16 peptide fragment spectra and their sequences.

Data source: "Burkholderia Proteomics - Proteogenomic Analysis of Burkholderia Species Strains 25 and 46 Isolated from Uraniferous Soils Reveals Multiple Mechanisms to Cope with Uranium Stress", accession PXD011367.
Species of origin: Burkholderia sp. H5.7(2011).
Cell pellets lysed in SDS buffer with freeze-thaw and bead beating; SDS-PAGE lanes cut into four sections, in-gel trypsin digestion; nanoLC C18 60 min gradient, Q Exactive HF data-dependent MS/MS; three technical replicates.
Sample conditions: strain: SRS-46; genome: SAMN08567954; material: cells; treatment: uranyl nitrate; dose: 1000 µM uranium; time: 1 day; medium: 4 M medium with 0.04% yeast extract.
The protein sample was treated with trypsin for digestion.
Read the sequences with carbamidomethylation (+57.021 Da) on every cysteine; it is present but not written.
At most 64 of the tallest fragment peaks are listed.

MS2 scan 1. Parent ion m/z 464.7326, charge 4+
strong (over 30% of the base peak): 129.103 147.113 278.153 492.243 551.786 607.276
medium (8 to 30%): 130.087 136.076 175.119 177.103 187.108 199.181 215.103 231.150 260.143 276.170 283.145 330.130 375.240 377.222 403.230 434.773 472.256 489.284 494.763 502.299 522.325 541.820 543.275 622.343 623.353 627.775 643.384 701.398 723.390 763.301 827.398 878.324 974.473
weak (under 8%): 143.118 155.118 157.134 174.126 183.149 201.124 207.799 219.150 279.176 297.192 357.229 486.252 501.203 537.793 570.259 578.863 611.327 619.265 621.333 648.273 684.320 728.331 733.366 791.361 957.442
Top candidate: KFVNIDRDNFDDVMK, probability 0.99
Formula: C81H126N22O26S
Share of listed intensity explained: 59%
Precursor neutral mass: 1854.901 Da
Fragment ions:
* 129.103 = y1-H2O
* 130.087 = y1-NH3
* 147.113 = y1
* 187.108 = internal DV-CO
* 215.103 = internal DV
* 260.143 = y2-H2O
* 276.170 = b2
* 278.153 = y2
* 330.130 = internal DDV
* 357.229 = b3-H2O
* 375.240 = b3
* 377.222 = y3
* 472.256 = b4-NH3
* 486.252 = b8-NH3++
* 489.284 = b4
* 492.243 = y4
* 494.763 = b8++
* 501.203 = internal DRDN
* 543.275 = b9-NH3++
* 551.786 = b9++
* 570.259 = y9++
* 607.276 = y5
* 619.265 = y10-NH3++
* 627.775 = y10++
* 684.320 = y11++

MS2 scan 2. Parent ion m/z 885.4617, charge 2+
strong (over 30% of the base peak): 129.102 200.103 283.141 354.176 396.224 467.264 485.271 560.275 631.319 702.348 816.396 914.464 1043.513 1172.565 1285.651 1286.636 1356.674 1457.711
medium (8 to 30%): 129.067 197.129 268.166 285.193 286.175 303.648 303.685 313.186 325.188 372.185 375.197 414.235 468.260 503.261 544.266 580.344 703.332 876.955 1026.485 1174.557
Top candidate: AGALTAIEQVNAAGGAGGNK, probability 0.99
Formula: C73H124N24O27
Share of listed intensity explained: 76%
Precursor neutral mass: 1768.909 Da
Fragment ions:
* 129.067 = b2
* 129.102 = y1-H2O
* 200.103 = b3
* 268.166 = internal ALT-H2O
* 285.193 = a4
* 286.175 = internal ALT
* 313.186 = b4
* 375.197 = y4
* 396.224 = b5-H2O
* 414.235 = b5
* 467.264 = b6-H2O
* 485.271 = b6
* 503.261 = y6
* 560.275 = y7
* 580.344 = b7-H2O
* 631.319 = y8
* 702.348 = y9
* 816.396 = y10
* 876.955 = p-NH3++
* 1026.485 = y12-NH3
* 1043.513 = y12
* 1172.565 = y13
* 1285.651 = y14
* 1356.674 = y15
* 1457.711 = y16

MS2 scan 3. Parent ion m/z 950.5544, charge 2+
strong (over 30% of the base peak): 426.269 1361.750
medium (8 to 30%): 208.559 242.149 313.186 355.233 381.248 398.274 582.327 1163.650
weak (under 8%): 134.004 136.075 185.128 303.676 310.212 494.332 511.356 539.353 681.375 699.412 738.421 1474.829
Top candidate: LAGLALPTPNGPVPLGSLGR, probability 0.90
Formula: C86H146N24O24
Share of listed intensity explained: 83%
Precursor neutral mass: 1899.094 Da
Fragment ions:
* 185.128 = b2
* 242.149 = b3
* 310.212 = internal VPL
* 313.186 = internal AGLA
* 355.233 = b4
* 398.274 = a5
* 426.269 = b5
* 511.356 = a6
* 539.353 = b6
* 582.327 = y12++
* 681.375 = y14++
* 699.412 = y7
* 1163.650 = y12
* 1361.750 = y14
* 1474.829 = y15

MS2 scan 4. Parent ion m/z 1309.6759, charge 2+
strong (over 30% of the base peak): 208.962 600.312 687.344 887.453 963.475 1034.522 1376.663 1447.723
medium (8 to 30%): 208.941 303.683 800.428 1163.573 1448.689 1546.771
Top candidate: LAGQLSNLM[Oxidation]QVANVEFSLSPEAQR, probability 0.90
Formula: C112H184N32O38S
Share of listed intensity explained: 75%
Precursor neutral mass: 2617.337 Da
Fragment ions:
* 600.312 = y5
* 687.344 = y6
* 800.428 = y7
* 887.453 = y8
* 1034.522 = y9
* 1163.573 = y10
* 1376.663 = y12
* 1447.723 = y13
* 1546.771 = y14

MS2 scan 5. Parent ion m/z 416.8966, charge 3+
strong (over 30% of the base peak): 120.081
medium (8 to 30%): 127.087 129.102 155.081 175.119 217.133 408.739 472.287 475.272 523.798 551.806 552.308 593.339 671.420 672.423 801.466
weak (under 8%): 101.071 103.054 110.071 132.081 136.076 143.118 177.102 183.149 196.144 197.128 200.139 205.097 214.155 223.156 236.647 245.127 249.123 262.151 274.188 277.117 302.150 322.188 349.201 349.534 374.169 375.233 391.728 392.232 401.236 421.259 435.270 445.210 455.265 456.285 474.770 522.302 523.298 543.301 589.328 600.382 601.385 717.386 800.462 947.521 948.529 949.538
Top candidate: FGPFEAKPLSR, probability 0.99
Formula: C59H89N15O15
Share of listed intensity explained: 51%
Precursor neutral mass: 1247.668 Da
Fragment ions:
* 120.081 = imm F
* 127.087 = internal GP-CO
* 155.081 = internal GP
* 175.119 = y1
* 177.102 = a2
* 200.139 = internal AK
* 205.097 = b2
* 236.647 = y4++
* 245.127 = y2-NH3
* 249.123 = internal FE-CO
* 262.151 = y2
* 277.117 = internal FE
* 302.150 = b3
* 374.169 = internal PFE
* 375.233 = y3
* 391.728 = y7-H2O++
* 445.210 = internal PFEA
* 455.265 = y4-NH3
* 472.287 = y4
* 600.382 = y5
* 671.420 = y6
* 800.462 = y7

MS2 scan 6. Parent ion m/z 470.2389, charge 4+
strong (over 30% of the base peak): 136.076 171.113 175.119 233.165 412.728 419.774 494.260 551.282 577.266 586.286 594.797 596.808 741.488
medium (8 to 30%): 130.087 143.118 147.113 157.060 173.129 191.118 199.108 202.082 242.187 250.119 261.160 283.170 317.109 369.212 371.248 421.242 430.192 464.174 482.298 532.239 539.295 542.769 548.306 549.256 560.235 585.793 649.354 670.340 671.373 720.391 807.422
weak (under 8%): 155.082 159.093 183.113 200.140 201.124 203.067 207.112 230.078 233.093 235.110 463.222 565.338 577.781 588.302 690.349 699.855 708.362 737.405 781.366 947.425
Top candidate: IFSDNIANYSATSYRR, probability 0.90
Formula: C82H124N24O27
Share of listed intensity explained: 29%
Precursor neutral mass: 1876.926 Da
Fragment ions:
* 136.076 = imm Y
* 175.119 = y1
* 233.165 = a2
* 261.160 = b2
* 317.109 = internal SDN
* 463.222 = b4
* 560.235 = b5-NH3
* 577.266 = b5
* 585.793 = y10-H2O++
* 586.286 = y10-NH3++
* 594.797 = y10++
* 690.349 = b6
* 699.855 = y12-NH3++
* 708.362 = y12++

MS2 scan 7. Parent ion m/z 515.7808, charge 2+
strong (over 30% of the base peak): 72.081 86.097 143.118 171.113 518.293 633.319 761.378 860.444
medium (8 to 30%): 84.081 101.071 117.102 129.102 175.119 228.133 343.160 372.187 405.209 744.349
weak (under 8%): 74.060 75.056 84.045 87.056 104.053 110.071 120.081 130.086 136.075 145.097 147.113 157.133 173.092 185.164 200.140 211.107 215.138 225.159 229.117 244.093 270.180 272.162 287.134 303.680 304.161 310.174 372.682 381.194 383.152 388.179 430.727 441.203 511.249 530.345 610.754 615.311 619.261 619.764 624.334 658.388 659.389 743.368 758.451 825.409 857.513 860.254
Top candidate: GIVQDITER, probability 0.99
Formula: C43H75N13O16
Share of listed intensity explained: 83%
Precursor neutral mass: 1029.547 Da
Fragment ions:
* 72.081 = imm V
* 74.060 = imm T
* 84.045 = imm E-H2O
* 86.097 = imm L/I
* 101.071 = imm Q
* 143.118 = a2
* 171.113 = b2
* 175.119 = y1
* 200.140 = internal VQ-CO
* 215.138 = internal IT
* 228.133 = internal VQ
* 229.117 = internal DI
* 244.093 = internal QD
* 270.180 = b3
* 287.134 = y2-NH3
* 304.161 = y2
* 343.160 = internal VQD
* 372.187 = y6-H2O++
* 372.682 = y6-NH3++
* 381.194 = y6++
* 388.179 = y3-NH3
* 405.209 = y3
* 430.727 = y7++
* 518.293 = y4
* 615.311 = y5-H2O
* 633.319 = y5
* 743.368 = y6-H2O
* 744.349 = y6-NH3
* 761.378 = y6
* 860.444 = y7

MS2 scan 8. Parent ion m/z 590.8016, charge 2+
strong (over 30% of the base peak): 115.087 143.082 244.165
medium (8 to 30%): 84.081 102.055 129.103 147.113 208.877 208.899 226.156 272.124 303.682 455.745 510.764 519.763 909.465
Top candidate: AAEADDKVHPK, probability 0.90
Formula: C50H81N15O18
Share of listed intensity explained: 77%
Precursor neutral mass: 1179.589 Da
Fragment ions:
* 84.081 = imm K-NH3
* 102.055 = imm E
* 115.087 = a2
* 129.103 = y1-H2O
* 143.082 = b2
* 147.113 = y1
* 226.156 = y2-H2O
* 244.165 = y2
* 272.124 = b3
* 510.764 = y9-H2O++
* 519.763 = y9++

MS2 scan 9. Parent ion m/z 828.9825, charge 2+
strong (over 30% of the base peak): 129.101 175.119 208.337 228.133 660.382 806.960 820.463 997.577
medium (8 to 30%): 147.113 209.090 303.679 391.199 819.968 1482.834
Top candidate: INYLRPAVNGTLVAR, probability 0.90
Formula: C74H125N23O20
Share of listed intensity explained: 63%
Precursor neutral mass: 1655.950 Da
Fragment ions:
* 175.119 = y1
* 228.133 = b2
* 391.199 = b3
* 660.382 = b5
* 819.968 = p-H2O++
* 820.463 = p-NH3++
* 997.577 = y10
* 1482.834 = b14

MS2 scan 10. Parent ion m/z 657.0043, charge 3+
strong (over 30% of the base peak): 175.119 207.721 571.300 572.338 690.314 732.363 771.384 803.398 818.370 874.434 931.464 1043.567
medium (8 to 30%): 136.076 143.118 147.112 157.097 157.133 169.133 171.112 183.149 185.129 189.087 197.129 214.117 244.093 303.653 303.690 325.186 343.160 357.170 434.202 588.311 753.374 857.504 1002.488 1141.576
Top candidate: VNELGVSEPILQQQGSDR, probability 0.90
Formula: C82H137N25O31
Share of listed intensity explained: 29%
Precursor neutral mass: 1967.991 Da
Fragment ions:
* 175.119 = y1
* 214.117 = b2
* 343.160 = b3
* 434.202 = y4
* 571.300 = y10++
* 690.314 = y6
* 818.370 = y7
* 931.464 = y8
* 1141.576 = y10

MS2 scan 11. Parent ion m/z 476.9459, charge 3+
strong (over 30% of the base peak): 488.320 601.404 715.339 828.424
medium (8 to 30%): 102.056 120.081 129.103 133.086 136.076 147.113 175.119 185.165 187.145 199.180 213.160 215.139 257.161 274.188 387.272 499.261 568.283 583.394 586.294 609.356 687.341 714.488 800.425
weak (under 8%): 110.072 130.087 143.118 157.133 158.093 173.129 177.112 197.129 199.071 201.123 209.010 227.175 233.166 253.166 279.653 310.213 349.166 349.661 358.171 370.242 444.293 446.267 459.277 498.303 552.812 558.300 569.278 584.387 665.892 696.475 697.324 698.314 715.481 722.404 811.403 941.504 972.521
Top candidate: IRDNSELLTLVR, probability 0.99
Formula: C61H109N19O20
Share of listed intensity explained: 76%
Precursor neutral mass: 1427.816 Da
Fragment ions:
* 102.056 = imm E
* 158.093 = y1-NH3
* 175.119 = y1
* 185.165 = internal LV-CO
* 187.145 = internal LT-CO
* 197.129 = internal LT-H2O
* 199.180 = internal LL-CO
* 213.160 = internal LV
* 215.139 = internal LT
* 227.175 = internal LL
* 253.166 = b2-NH3
* 257.161 = y2-NH3
* 274.188 = y2
* 349.166 = b6-H2O++
* 349.661 = b6-NH3++
* 358.171 = b6++
* 370.242 = y3-NH3
* 387.272 = y3
* 488.320 = y4
* 499.261 = b4
* 558.300 = a5
* 568.283 = b5-H2O
* 583.394 = y5-H2O
* 586.294 = b5
* 601.404 = y5
* 687.341 = a6
* 696.475 = y6-H2O
* 697.324 = b6-H2O
* 698.314 = b6-NH3
* 714.488 = y6
* 715.339 = b6
* 800.425 = a7
* 811.403 = b7-NH3
* 828.424 = b7
* 941.504 = b8

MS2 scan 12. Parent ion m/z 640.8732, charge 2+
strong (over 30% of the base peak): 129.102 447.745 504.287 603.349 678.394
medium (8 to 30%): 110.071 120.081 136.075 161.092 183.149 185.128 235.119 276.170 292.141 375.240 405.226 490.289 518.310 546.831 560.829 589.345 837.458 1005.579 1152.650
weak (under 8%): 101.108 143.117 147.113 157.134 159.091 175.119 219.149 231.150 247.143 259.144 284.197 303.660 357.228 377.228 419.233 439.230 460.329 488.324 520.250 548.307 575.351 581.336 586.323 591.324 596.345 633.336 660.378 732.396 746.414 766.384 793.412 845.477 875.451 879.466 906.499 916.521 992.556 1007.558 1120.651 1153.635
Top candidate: KFVIDPHGLLAA, probability 0.99
Formula: C61H97N15O15
Share of listed intensity explained: 66%
Precursor neutral mass: 1279.732 Da
Fragment ions:
* 101.108 = a1
* 110.071 = imm H
* 120.081 = imm F
* 157.134 = internal LA-CO
* 161.092 = y2
* 185.128 = internal LA
* 219.149 = internal FV-CO
* 235.119 = internal PH
* 247.143 = internal FV
* 259.144 = b2-NH3
* 276.170 = b2
* 284.197 = internal GLL
* 292.141 = internal PHG
* 357.228 = b3-H2O
* 375.240 = b3
* 405.226 = internal PHGL
* 419.233 = b7++
* 439.230 = b8-NH3++
* 447.745 = b8++
* 460.329 = a4
* 488.324 = b4
* 504.287 = b9++
* 518.310 = internal PHGLL
* 560.829 = b10++
* 575.351 = a5
* 581.336 = y6
* 586.323 = b5-NH3
* 589.345 = internal PHGLLA
* 596.345 = b11++
* 603.349 = b5
* 678.394 = y7
* 793.412 = y8
* 837.458 = b7
* 906.499 = y9
* 1005.579 = y10
* 1007.558 = b9
* 1120.651 = b10
* 1152.650 = y11

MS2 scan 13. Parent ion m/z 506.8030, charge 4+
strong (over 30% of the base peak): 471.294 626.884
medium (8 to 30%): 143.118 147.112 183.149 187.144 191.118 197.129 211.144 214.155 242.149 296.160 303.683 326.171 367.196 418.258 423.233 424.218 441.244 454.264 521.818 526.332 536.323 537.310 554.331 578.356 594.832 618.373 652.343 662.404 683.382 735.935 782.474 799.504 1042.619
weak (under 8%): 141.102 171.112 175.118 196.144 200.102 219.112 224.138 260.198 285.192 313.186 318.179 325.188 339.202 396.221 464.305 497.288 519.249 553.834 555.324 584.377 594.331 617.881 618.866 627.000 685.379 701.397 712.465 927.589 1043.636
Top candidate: QIAAGIFAPLDKSKLPNLK, probability 0.99
Formula: C94H158N24O25
Share of listed intensity explained: 84%
Precursor neutral mass: 2023.183 Da
Fragment ions:
* 143.118 = internal GI-CO
* 147.112 = y1
* 171.112 = internal GI
* 183.149 = internal PL-CO
* 191.118 = internal FA-CO
* 200.102 = internal AAG
* 211.144 = internal PL
* 214.155 = a2
* 219.112 = internal FA
* 224.138 = b2-H2O
* 242.149 = b2
* 260.198 = y2
* 285.192 = a3
* 296.160 = b3-NH3
* 313.186 = b3
* 318.179 = internal GIF
* 325.188 = internal LPN
* 326.171 = internal PLD
* 367.196 = b4-NH3
* 418.258 = y11+++
* 423.233 = b5-H2O
* 424.218 = b5-NH3
* 441.244 = b5
* 454.264 = y4-NH3
* 464.305 = y8++
* 471.294 = y4
* 521.818 = y9++
* 526.332 = a6
* 536.323 = b6-H2O
* 537.310 = b6-NH3
* 554.331 = b6
* 578.356 = y10++
* 584.377 = y5
* 617.881 = y11-H2O++
* 618.373 = y11-NH3++
* 626.884 = y11++
* 662.404 = y12++
* 683.382 = b7-H2O
* 701.397 = b7
* 712.465 = y6
* 735.935 = y13++
* 782.474 = y7-NH3
* 799.504 = y7
* 927.589 = y8
* 1042.619 = y9

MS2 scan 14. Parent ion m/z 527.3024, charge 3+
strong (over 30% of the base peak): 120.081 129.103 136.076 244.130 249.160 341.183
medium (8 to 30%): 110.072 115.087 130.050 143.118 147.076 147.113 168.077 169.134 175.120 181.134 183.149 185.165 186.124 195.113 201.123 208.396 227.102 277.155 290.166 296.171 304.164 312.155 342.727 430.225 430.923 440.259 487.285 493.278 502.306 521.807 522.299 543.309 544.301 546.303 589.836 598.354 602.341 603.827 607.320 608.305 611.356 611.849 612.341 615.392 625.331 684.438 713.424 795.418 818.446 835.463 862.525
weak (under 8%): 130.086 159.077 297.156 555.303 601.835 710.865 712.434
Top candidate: QGKPVDPLKYLPPQ, probability 0.90
Formula: C74H118N18O20
Share of listed intensity explained: 49%
Precursor neutral mass: 1578.885 Da
Fragment ions:
* 130.050 = y1-NH3
* 136.076 = imm Y
* 147.076 = y1
* 168.077 = b2-H2O
* 186.124 = internal GK
* 195.113 = internal PP
* 227.102 = y2-NH3
* 244.130 = y2
* 249.160 = internal YL-CO
* 277.155 = internal YL
* 296.171 = b3-H2O
* 297.156 = b3-NH3
* 304.164 = b6-H2O++
* 312.155 = internal PVD
* 341.183 = y3
* 493.278 = b5-NH3
* 502.306 = internal PLKY
* 555.303 = b10-NH3++
* 607.320 = b6-H2O
* 608.305 = b6-NH3
* 611.356 = b11-H2O++
* 611.849 = b11-NH3++
* 625.331 = b6
* 818.446 = b8-NH3
* 835.463 = b8

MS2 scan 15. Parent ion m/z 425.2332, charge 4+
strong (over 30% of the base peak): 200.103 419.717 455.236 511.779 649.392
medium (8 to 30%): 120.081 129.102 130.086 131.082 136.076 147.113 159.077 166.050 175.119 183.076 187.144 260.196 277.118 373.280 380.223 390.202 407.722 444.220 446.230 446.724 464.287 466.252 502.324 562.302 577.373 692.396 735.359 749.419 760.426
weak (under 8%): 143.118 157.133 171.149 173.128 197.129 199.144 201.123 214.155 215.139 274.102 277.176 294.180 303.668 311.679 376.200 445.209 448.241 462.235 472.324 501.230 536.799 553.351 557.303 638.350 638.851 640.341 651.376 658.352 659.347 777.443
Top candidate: QLYGLTIASERPGHR, probability 0.99
Formula: C74H120N24O22
Share of listed intensity explained: 37%
Precursor neutral mass: 1696.904 Da
Fragment ions:
* 136.076 = imm Y
* 175.119 = y1
* 214.155 = a2
* 311.679 = y5++
* 376.200 = y6++
* 419.717 = y7++
* 444.220 = b4-H2O
* 445.209 = b4-NH3
* 446.230 = y8-H2O++
* 446.724 = y8-NH3++
* 448.241 = y4-H2O
* 455.236 = y8++
* 462.235 = b4
* 466.252 = y4
* 511.779 = y9++
* 557.303 = b5-H2O
* 562.302 = y10++
* 638.350 = y12-H2O++
* 638.851 = y12-H2O++ isotope
* 658.352 = b6-H2O
Probable second peptide in the scan: TGDIGLFK/2 at m/z 425.74, with y1 147.113, b2 159.077, b3 274.102, y2 294.180, y4 464.287, y5 577.373, y6 692.396, y7 749.419

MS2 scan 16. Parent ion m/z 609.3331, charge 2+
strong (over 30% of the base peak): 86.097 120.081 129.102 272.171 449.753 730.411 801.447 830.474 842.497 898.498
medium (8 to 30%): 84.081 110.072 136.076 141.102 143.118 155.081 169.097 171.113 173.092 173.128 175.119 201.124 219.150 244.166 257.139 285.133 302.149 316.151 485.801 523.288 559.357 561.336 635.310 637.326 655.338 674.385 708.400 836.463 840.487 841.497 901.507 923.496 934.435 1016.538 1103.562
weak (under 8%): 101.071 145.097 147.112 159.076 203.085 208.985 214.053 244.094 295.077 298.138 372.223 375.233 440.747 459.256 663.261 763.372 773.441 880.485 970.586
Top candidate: ATFPAGTLSGAPK, probability 0.99
Formula: C55H88N14O17
Share of listed intensity explained: 51%
Precursor neutral mass: 1216.652 Da
Fragment ions:
* 84.081 = imm K-NH3
* 86.097 = imm L/I
* 120.081 = imm F
* 129.102 = y1-H2O
* 141.102 = internal PA-CO
* 145.097 = a2
* 147.112 = y1
* 155.081 = b2-H2O
* 159.076 = internal GT
* 169.097 = internal PA
* 173.092 = b2
* 244.166 = y2
* 302.149 = b3-H2O
* 372.223 = y4
* 440.747 = y10-H2O++
* 449.753 = y10++
* 459.256 = y5
* 523.288 = y11++
* 730.411 = y8
* 801.447 = y9
* 880.485 = y10-H2O
* 898.498 = y10
Probable second peptide in the scan: LSDAGVDTAVIR/2 at m/z 608.83, with y1 175.119, b2 201.124, b3 316.151, y5 559.357, y6 674.385, y8 830.474, y9 901.507, y10 1016.538